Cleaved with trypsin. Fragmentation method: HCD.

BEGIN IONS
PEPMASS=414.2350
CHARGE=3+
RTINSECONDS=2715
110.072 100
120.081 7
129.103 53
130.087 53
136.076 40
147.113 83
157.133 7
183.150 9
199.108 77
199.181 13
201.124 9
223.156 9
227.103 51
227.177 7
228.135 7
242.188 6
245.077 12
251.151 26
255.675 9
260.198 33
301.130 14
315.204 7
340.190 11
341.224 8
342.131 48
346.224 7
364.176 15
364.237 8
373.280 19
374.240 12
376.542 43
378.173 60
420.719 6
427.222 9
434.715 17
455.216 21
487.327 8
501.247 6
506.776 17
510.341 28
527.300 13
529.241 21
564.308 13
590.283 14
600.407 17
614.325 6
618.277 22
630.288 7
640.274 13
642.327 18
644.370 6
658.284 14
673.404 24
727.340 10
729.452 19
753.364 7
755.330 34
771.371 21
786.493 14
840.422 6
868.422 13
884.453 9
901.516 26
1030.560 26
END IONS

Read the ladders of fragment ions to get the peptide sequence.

The precursor ion (m/z 414.2350, charge 3+) has a neutral mass of 1239.683 Da.

Stepping through the y ions from the C-terminus, beginning from water plus a proton (19.018):
y1 147.113: +128.095 = K
y2 260.198: +113.085 = L/I
y3 373.280: +113.082 = L/I
y4 510.341: +137.061 = H
y5 673.404: +163.063 = Y
y6 786.493: +113.089 = L/I
y7 901.516: +115.023 = D
y8 1030.560: +129.044 = E
Step from the last y ion to MH+: 210.13 = a gap that may be L/I + P (this step gives no order)

Reading from the N-terminal end, the b series starts at a proton (1.007):
b? 340.190: +339.183 = an unread stretch
b? 455.216: +115.026 = D
b? 868.422: +413.206 = an unread stretch
Beyond the last b ion, up to the whole peptide (MH+, less water): 354.26 = an unread stretch

From these steps alone: <210.13>EDLYHLLK. Leu and Ile weigh the same, so both are written L.

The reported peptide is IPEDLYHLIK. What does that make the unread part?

210.13: IP, 210.137 by calculation
The whole peptide comes to 1239.686 Da, against 1239.683 measured.

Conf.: 0.99
Labelled peaks: y1 at 147.113 | y2 at 260.198 | y3 at 373.280 | y4 at 510.341 | y4++ at 255.675 | y5 at 673.404 | y6 at 786.493 | y7 at 901.516 | y8 at 1030.560 | y9++ at 564.308 | y9+++ at 376.542 | b3 at 340.190 | b4 at 455.216 | b7 at 868.422 | b7++ at 434.715 | y1-H2O at 129.103 | y1-NH3 at 130.087 | y2-H2O at 242.188 | y8-H2O++ at 506.776 | a2 at 183.150 | a4 at 427.222 | a7 at 840.422 | int. PE-CO at 199.108 | int. LI-CO at 199.181 | int. HL-CO at 223.156 | int. PE at 227.103 | int. LI at 227.177 | int. ED at 245.077 | int. HL at 251.151 | int. YH at 301.130 | int. PED at 342.131 | int. HLI at 364.237 | int. LYHL at 527.300 | int. DLYH at 529.241 | int. PEDLY at 618.277 | immonium H at 110.072 | immonium Y at 136.076